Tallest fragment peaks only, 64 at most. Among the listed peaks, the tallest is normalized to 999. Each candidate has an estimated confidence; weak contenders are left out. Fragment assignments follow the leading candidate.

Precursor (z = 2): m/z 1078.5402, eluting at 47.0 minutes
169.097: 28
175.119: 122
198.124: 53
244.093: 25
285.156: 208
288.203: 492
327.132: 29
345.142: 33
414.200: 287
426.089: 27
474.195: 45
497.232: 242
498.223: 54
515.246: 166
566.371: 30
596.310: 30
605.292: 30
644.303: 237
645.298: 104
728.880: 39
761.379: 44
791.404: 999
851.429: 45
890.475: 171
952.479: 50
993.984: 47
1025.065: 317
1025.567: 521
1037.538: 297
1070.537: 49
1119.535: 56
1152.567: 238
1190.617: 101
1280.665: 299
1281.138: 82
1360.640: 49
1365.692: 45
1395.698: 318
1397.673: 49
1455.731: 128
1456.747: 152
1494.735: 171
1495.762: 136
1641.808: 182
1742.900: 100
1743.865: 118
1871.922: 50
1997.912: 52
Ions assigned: y1 (175.119) | internal NE (244.093) | b2 (285.156) | y2 (288.203) | internal NET-H2O (327.132) | internal NET (345.142) | b3 (414.200) | b4-H2O (497.232) | b4-NH3 (498.223) | b4 (515.246) | b5-H2O (644.303) | b5-NH3 (645.298) | b6 (761.379) | y6 (791.404) | y7 (890.475) | y8 (1037.538) | b9 (1119.535) | y9 (1152.567) | y10 (1280.665) | y11 (1395.698) | y13 (1641.808) | y14 (1742.900) | y15 (1871.922)
Potential peptides: {"(cam)-INETFVDKDFVPYQDIR": 0.75}

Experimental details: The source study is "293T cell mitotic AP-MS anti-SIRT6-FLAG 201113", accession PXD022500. The biological material was derived from Homo sapiens. Sample details: strain: HEK293T; material: cells; treatment: paclitaxel (mitotic arrest); time: mitosis; medium: DMEM with 10% fetal bovine serum; extract: anti-FLAG immunoprecipitation, in-gel digest. Proteins were cut into peptides with trypsin. These are HCD spectra acquired on Q Exactive HF.